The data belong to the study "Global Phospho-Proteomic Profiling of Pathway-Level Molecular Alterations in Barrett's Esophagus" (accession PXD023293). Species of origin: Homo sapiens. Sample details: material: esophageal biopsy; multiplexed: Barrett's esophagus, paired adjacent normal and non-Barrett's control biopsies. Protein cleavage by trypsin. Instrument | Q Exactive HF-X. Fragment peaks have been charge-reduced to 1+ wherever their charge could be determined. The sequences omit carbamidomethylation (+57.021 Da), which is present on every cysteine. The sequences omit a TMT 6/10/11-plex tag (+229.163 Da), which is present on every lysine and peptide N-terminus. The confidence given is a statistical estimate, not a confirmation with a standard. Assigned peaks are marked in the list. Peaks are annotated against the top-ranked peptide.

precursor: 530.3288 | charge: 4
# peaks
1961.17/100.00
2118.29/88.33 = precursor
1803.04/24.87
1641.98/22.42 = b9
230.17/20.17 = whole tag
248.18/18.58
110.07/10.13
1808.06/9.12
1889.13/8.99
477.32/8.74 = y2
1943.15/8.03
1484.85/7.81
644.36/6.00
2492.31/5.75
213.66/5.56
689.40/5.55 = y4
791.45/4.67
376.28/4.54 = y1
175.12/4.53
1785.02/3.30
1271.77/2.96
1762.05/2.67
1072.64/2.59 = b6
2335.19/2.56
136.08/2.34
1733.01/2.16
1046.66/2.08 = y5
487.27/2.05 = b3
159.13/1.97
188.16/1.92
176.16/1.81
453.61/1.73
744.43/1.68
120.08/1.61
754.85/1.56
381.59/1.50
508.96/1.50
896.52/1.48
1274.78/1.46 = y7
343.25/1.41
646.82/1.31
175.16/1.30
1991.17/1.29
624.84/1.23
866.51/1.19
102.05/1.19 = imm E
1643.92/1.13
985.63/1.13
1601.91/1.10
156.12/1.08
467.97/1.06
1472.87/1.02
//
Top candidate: AGEKVEKPDTK - probable
PTMs: only the fixed ones | Theoretical neutral mass: 2117.2867 Da | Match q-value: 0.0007 | Protein: Large ribosomal subunit protein eL6 (RPL6, Q02878) | Residues: 2-12 | Organism: Homo sapiens | Order not shown by the fragments: A1-E3, V5-E6, P8-D9